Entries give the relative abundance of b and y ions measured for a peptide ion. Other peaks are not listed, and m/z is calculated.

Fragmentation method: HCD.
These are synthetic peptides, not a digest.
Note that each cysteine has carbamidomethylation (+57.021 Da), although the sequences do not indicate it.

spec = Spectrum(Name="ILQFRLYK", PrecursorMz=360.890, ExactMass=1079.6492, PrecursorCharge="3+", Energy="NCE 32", ms2={147.113: (42.4, "y1"), 227.175: (4.1, "b2"), 310.176: (18.6, "y2"), 363.719: (4.7, "y5++"), 423.260: (6.0, "y3"), 427.748: (10.5, "y6++"), 467.779: (0.9, "b7++"), 484.290: (13.4, "y7++"), 579.361: (12.5, "y4"), 658.404: (13.6, "b5"), 726.430: (100.0, "y5"), 854.488: (49.3, "y6")})

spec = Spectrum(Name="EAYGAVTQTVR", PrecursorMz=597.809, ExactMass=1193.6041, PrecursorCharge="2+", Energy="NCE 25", ms2={175.119: (9.1, "y1"), 201.087: (36.2, "b2"), 274.187: (6.4, "y2"), 302.674: (1.5, "y5++"), 352.208: (3.8, "y6++"), 364.150: (9.0, "b3"), 375.235: (15.3, "y3"), 387.727: (2.2, "y7++"), 416.238: (3.5, "y8++"), 421.172: (5.1, "b4"), 492.209: (12.9, "b5"), 497.769: (54.2, "y9++"), 503.294: (20.9, "y4"), 533.288: (2.4, "y10++"), 591.277: (5.7, "b6"), 604.341: (100.0, "y5"), 692.325: (1.0, "b7"), 703.410: (65.6, "y6"), 774.447: (22.9, "y7"), 820.384: (0.4, "b8"), 831.468: (58.4, "y8"), 921.431: (0.3, "b9"), 994.532: (19.8, "y9"), 1020.500: (0.2, "b10"), 1065.569: (0.5, "y10")})

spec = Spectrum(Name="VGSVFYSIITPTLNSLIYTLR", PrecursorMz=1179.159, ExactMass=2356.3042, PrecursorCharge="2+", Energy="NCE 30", ms2={175.119: (9.8, "y1"), 244.129: (8.8, "b3"), 288.203: (3.1, "y2"), 343.198: (3.8, "b4"), 389.251: (6.2, "y3"), 490.266: (2.9, "b5"), 552.314: (7.3, "y4"), 853.445: (2.9, "b8"), 865.514: (3.5, "y7"), 979.557: (3.6, "y8"), 1193.689: (2.0, "y10"), 1290.742: (100.0, "y11"), 1391.789: (60.1, "y12"), 1504.873: (57.5, "y13"), 1617.957: (9.6, "y14"), 1704.990: (13.6, "y15"), 1868.053: (3.5, "y16")})

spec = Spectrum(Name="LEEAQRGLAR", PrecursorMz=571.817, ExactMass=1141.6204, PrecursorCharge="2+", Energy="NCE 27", ms2={175.119: (33.3, "y1"), 243.134: (18.5, "b2"), 372.177: (4.0, "b3"), 386.233: (37.3, "y7++"), 416.262: (12.1, "y4"), 450.754: (100.0, "y8++"), 727.373: (8.5, "b6"), 897.479: (7.5, "b8"), 968.516: (30.5, "b9")})

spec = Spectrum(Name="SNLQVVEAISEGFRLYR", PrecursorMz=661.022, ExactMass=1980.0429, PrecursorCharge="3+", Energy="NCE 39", ms2={175.119: (47.2, "y1"), 202.082: (100.0, "b2"), 315.166: (28.4, "b3"), 338.182: (5.5, "y2"), 406.232: (14.3, "y6++"), 443.225: (4.0, "b4"), 451.266: (5.5, "y3"), 542.293: (3.9, "b5"), 570.812: (5.6, "y9++"), 606.330: (38.4, "y10++"), 670.852: (33.6, "y11++"), 720.386: (78.6, "y12++"), 769.920: (54.9, "y13++"), 811.457: (6.0, "y6"), 833.949: (25.1, "y14++"), 890.491: (10.6, "y15++"), 1027.532: (6.3, "y8")})

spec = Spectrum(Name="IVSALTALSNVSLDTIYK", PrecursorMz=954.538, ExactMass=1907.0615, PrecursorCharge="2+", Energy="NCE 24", ms2={147.113: (27.6, "y1"), 213.160: (28.6, "b2"), 310.176: (23.2, "y2"), 656.398: (75.6, "b7"), 752.419: (26.9, "y6"), 839.451: (66.9, "y7"), 856.514: (70.3, "b9"), 1052.562: (84.9, "y9"), 1069.625: (31.0, "b11"), 1139.594: (100.0, "y10"), 1252.678: (76.0, "y11"), 1323.715: (54.3, "y12"), 1424.763: (79.3, "y13")})